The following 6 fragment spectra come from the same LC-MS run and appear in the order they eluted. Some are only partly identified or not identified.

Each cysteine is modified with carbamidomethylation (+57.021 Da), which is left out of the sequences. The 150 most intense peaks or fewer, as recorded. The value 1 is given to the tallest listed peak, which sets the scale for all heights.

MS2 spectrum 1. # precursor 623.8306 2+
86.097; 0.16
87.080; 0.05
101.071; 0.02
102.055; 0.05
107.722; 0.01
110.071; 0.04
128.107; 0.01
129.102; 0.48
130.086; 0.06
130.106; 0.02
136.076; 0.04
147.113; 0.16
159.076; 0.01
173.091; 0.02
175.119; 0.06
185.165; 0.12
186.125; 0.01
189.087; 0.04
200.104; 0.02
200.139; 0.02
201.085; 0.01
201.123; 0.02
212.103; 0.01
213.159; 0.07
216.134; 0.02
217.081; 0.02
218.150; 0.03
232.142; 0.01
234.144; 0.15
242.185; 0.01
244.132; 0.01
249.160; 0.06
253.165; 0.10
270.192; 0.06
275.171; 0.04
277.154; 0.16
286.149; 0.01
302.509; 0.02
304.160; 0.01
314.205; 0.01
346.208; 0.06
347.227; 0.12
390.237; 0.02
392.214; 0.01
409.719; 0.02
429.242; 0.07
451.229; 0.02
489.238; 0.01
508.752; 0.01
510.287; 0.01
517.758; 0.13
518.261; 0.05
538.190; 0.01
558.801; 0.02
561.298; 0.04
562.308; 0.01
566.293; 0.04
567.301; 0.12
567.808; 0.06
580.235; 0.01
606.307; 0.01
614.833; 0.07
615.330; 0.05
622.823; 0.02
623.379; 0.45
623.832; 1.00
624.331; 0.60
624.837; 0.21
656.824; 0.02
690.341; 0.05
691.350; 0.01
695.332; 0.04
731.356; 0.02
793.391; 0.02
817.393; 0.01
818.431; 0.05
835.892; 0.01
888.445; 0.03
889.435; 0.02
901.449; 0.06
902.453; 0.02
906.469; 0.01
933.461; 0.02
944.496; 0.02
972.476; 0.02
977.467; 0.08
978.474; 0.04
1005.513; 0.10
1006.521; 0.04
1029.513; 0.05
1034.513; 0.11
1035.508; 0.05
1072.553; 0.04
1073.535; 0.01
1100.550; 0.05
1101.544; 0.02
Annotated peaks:
175.119  y1 +R
232.142  y2 +G
561.298  y5 +SEI
690.341  y6 +E
818.431  y7 +K
409.719  y7^2
933.461  y8 +D
1034.513  y9 +T
517.758  y9^2
567.301  y10^2 +V
213.159  b2 +LV
314.205  b3 +T
429.242  b4 +D
1072.553  b10
508.752  y9-H2O^2
185.165  a2
614.833  precursor-H2O^2
623.832  precursor^2
86.097  imm(L/I)
102.055  imm(E)
518.261  y9^2 13C
615.330  precursor-H2O^2 13C
624.331  precursor^2 13C
624.837  precursor^2 13C2
691.350  y6 13C
1035.508  y9 13C
Top hit: LVTDKESEIGR (fairly confident)
Mods: none
Chemical formula: C52H91N15O20
Calculated monoisotopic mass: 1245.6565 Da
Intensity explained: 49%
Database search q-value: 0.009
Precursor neutral mass: 1245.647 Da
Stretches of unproven order: S7-I9
Probable co-eluting peptide: LRPFSNGEAGAK (2+, m/z 623.83): y1 147.113, y2 218.150, b2 270.192, y3 275.171, y4 346.208, b8 901.449, y10 977.467, b10 1029.513, b11 1100.550

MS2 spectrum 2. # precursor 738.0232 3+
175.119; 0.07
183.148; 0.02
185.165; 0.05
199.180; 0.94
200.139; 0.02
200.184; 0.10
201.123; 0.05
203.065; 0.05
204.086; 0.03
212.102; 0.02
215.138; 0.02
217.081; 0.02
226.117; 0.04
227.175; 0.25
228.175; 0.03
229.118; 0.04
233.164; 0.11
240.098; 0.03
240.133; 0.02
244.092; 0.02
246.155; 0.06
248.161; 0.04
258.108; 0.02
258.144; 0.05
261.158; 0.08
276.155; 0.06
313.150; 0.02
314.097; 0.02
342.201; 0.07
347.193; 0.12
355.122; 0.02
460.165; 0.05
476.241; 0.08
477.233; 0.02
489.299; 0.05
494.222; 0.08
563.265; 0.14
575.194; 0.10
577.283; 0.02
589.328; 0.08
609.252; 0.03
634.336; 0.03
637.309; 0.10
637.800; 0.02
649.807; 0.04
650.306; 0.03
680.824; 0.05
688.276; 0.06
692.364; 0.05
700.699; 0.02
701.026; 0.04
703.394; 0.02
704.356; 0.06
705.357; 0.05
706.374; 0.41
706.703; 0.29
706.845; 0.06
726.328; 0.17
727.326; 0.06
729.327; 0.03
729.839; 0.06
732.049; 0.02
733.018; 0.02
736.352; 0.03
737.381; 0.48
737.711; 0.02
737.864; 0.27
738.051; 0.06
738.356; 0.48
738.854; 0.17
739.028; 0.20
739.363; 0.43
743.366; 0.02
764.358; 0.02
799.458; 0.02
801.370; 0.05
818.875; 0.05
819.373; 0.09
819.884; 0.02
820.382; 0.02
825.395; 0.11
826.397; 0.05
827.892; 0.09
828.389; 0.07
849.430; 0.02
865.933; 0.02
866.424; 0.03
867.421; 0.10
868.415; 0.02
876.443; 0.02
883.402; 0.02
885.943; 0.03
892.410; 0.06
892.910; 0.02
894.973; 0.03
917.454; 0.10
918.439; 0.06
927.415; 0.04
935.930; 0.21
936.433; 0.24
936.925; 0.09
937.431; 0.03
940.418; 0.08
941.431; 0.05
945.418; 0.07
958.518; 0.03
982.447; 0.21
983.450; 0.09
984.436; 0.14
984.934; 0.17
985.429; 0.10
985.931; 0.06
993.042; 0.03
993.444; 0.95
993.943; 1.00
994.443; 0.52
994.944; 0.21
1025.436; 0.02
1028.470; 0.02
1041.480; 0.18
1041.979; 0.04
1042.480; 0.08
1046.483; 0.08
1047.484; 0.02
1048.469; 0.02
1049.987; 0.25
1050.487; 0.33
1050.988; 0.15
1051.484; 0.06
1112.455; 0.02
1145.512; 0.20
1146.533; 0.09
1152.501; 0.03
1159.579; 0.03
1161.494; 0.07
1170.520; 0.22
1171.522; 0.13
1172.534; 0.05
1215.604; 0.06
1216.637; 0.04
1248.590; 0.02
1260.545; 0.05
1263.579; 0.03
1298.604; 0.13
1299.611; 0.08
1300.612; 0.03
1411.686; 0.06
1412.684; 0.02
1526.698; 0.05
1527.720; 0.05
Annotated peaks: -
Top hit: unknown
Precursor neutral mass: 2211.048 Da

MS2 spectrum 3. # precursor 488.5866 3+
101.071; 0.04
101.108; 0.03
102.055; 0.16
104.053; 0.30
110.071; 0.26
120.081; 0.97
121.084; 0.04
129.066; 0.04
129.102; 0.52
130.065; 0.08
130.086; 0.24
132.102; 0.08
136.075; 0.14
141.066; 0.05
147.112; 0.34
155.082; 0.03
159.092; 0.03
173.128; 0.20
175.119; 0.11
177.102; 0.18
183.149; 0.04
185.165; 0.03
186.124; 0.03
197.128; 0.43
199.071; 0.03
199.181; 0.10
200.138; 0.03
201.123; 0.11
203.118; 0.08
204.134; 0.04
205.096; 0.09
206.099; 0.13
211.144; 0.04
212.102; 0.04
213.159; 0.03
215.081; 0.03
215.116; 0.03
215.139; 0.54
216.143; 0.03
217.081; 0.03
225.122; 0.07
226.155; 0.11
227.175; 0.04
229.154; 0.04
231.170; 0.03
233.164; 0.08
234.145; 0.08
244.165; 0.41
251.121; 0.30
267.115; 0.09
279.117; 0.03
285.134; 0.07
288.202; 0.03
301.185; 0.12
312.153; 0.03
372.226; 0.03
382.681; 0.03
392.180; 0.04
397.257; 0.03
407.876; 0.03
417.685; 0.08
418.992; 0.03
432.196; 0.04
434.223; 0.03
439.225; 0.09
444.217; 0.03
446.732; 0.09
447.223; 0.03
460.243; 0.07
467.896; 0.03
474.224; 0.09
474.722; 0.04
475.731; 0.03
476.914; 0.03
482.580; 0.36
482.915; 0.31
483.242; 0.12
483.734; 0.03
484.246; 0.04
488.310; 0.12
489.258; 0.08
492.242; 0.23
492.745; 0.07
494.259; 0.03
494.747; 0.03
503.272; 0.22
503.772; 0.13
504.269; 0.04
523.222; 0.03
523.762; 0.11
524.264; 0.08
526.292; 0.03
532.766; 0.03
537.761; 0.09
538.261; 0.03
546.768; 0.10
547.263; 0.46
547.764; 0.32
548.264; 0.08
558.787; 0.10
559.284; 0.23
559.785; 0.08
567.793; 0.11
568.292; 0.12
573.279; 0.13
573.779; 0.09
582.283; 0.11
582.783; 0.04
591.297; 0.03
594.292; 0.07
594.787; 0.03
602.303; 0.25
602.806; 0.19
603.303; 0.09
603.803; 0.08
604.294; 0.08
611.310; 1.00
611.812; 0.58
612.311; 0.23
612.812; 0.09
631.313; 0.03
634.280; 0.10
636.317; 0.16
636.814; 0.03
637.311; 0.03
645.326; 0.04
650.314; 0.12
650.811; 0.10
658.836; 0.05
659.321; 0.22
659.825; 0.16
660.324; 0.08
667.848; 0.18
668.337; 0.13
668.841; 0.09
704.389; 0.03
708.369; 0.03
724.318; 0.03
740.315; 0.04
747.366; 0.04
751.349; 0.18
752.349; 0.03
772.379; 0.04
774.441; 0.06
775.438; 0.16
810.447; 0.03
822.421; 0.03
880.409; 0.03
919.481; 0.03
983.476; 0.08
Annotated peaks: -
Top hit: no peptide assigned
Precursor neutral mass: 1462.738 Da

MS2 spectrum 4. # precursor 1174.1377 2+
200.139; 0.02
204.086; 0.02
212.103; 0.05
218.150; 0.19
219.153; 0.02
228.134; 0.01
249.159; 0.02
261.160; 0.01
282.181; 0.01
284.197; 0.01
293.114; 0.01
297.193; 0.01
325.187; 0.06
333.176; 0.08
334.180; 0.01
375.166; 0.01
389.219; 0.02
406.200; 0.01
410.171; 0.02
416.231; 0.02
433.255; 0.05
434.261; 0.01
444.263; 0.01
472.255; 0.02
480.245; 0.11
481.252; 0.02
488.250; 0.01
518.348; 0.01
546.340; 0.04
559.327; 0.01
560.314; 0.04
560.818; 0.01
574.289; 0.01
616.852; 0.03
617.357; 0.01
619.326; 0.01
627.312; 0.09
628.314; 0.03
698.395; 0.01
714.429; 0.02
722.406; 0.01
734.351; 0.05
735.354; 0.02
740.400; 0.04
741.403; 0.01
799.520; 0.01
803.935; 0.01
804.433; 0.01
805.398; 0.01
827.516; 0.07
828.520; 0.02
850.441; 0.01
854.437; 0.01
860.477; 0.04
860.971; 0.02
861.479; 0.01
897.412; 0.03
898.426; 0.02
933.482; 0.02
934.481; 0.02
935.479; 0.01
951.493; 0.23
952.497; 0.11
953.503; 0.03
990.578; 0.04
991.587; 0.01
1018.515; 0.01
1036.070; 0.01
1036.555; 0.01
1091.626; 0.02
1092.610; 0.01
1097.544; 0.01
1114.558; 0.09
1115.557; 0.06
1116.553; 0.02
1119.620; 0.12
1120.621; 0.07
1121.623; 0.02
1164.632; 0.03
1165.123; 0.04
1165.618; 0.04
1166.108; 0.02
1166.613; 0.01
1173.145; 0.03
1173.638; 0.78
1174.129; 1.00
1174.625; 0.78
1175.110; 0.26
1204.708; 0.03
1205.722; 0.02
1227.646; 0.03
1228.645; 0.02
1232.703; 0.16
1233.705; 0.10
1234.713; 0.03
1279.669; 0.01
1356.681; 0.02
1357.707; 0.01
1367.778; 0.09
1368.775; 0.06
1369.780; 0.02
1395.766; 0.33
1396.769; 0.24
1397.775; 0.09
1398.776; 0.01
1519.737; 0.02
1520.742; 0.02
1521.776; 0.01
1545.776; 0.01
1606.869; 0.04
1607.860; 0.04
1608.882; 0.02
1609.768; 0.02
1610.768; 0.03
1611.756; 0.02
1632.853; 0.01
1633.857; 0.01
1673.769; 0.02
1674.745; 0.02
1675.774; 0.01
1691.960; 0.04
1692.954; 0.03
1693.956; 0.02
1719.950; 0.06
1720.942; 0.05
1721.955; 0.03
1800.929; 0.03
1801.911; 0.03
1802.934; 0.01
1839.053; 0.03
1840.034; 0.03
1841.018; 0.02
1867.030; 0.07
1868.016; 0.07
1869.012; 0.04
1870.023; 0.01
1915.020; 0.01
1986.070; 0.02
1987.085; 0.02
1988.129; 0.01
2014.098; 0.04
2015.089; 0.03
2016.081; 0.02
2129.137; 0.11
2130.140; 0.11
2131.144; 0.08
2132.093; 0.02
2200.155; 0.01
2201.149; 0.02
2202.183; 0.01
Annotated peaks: -
Top hit: unidentified
Precursor neutral mass: 2346.261 Da
Part of the spectrum fits: YIRLPAIYEIYPNLFFDAK (2+, m/z 1173.63): y2 218.150, y3 333.176, b3 433.255, y4 480.245, b4 546.340, y5 627.312, b6 714.429, y6 740.400, b7 827.516, y7 854.437, y8 951.493, b8 990.578, y9 1114.558, b9 1119.620, y10 1227.646, b10 1232.703, y11 1356.681, b11 1395.766, y12 1519.737, b13 1606.869, b14 1719.950, y15 1800.929, b18 2200.155

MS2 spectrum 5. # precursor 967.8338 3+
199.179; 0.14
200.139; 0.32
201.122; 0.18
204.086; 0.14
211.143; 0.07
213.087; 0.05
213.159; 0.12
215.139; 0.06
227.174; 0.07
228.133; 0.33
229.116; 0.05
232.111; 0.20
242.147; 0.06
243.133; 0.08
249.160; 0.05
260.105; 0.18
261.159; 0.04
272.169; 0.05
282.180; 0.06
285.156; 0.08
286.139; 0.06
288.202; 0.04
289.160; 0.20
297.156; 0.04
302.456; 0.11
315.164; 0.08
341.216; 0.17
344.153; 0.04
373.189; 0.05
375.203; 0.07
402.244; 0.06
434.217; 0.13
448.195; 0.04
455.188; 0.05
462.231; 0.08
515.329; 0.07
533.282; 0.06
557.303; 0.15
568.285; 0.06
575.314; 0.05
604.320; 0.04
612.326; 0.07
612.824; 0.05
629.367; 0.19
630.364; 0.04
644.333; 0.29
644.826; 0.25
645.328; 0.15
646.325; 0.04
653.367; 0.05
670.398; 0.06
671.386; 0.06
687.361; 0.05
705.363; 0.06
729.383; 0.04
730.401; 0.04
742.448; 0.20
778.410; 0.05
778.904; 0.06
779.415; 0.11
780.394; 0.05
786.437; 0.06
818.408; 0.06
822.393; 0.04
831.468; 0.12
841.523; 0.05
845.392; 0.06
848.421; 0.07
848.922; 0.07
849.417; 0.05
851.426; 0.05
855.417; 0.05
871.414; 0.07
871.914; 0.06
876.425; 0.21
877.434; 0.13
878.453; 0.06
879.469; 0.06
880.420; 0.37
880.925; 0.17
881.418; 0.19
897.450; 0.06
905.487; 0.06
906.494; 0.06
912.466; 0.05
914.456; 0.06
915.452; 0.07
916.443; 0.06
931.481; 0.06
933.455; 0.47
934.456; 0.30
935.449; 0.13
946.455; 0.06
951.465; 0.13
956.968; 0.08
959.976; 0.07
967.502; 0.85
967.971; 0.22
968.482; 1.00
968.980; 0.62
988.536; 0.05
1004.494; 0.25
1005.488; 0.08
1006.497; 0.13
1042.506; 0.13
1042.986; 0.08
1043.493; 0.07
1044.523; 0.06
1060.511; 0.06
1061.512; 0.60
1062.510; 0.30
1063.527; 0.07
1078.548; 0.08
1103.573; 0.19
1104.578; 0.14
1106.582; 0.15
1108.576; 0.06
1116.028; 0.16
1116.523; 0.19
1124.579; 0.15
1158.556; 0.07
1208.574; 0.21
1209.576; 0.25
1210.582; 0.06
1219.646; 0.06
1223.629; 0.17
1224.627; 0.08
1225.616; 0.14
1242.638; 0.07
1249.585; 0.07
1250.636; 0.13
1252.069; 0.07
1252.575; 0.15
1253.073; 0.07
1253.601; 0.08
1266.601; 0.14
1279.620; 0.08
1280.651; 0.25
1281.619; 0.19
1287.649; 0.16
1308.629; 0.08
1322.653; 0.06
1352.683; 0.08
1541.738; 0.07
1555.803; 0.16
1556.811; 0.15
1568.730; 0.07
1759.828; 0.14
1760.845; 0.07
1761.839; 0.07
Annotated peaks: -
Top hit: unidentified
Precursor neutral mass: 2900.480 Da

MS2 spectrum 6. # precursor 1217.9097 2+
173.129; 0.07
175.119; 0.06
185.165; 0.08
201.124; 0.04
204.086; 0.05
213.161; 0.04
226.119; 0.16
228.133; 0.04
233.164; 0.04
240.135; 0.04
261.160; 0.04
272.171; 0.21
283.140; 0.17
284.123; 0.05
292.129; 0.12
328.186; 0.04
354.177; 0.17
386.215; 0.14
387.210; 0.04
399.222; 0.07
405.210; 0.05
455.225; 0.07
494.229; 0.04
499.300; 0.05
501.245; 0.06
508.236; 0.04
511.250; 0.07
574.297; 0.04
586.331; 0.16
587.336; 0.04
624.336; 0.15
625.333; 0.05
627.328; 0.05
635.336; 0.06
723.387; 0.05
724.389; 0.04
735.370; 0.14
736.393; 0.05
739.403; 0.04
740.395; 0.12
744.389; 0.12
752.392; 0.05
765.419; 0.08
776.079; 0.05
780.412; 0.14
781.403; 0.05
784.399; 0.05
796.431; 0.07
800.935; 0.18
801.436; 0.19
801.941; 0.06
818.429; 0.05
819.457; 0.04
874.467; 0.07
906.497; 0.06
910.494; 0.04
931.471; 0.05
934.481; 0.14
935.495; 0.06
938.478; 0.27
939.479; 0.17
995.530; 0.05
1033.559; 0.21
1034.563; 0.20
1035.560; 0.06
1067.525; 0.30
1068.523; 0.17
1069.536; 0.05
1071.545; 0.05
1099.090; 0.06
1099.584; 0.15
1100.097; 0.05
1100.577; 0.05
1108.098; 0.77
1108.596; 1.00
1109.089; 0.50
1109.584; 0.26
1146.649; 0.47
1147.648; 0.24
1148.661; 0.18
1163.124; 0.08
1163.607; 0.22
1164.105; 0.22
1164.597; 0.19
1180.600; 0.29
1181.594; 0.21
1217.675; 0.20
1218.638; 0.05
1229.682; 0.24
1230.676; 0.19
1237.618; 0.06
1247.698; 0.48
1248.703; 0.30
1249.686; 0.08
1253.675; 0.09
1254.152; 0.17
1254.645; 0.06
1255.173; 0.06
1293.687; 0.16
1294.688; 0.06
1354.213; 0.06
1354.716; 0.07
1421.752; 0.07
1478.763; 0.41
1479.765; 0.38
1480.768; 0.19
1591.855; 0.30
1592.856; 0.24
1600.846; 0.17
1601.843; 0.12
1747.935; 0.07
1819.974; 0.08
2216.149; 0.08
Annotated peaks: -
Top hit: no confident match
Precursor neutral mass: 2433.805 Da

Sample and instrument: Species: Nasonia vitripennis. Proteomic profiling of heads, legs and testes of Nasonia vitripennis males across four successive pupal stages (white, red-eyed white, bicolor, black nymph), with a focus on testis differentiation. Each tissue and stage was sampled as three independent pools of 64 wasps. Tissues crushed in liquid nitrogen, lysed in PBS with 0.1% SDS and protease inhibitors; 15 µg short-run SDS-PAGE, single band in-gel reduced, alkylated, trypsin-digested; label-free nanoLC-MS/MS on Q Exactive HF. Proteolytic enzyme: trypsin. For these measurements the instrument was Q Exactive HF.